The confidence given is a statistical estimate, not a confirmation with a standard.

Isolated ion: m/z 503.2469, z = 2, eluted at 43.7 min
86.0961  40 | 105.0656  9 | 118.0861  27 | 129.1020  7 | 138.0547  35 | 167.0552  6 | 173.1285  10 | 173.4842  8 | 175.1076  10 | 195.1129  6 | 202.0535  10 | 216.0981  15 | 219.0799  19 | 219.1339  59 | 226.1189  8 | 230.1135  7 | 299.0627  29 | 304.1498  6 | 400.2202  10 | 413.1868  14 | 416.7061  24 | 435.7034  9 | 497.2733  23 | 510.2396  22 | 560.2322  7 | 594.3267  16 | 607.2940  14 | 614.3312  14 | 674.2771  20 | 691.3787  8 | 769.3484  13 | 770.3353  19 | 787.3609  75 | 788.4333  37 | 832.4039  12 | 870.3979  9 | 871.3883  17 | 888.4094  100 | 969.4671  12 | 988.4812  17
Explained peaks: 888.4094 -> b8; 787.3609 -> b7; 219.1339 -> y2; 86.0961 -> imm(L/I); 118.0861 -> y1; 674.2771 -> b6; 770.3353 -> b7-NH3; 871.3883 -> b8-NH3; 216.0981 -> b2; 769.3484 -> b7-H2O; 870.3979 -> b8-H2O; 560.2322 -> b5; 230.1135 -> internal-QT
Matches:
1) SQTQDNITV | almost certain, 99%
PTMs: none; Calculated mass: 1004.4775 Da; Mass error: +1.8 ppm; Bond coverage: 5 of 8; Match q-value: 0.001; Taxon: Homo sapiens; Observed mass: 1004.479 Da; Stretches of unproven order: S1-Q2, T3-D5
Another precursor seems to contribute: AM[Oxidation]PPPPPQGV, charge 2, m/z 503.76; its peaks: 175.1076 -> y2; 219.0799 -> b2; 400.2202 -> y4; 413.1868 -> b4; 497.2733 -> y5; 510.2396 -> b5; 594.3267 -> y6; 607.2940 -> b6; 691.3787 -> y7; 788.4333 -> y8; 832.4039 -> b8

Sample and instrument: The biological material was derived from Homo sapiens. Conditions of this sample: run type: fraction series; strain: SK-N-MC expressing HLA-A*02:01; material: cells; health: Ewing sarcoma; treatment: untreated; extract: HLA class I peptides (bb7.2 immunoprecipitation); fraction: 2. No protease digestion was performed before the peptides were measured. The instrument was Orbitrap Fusion.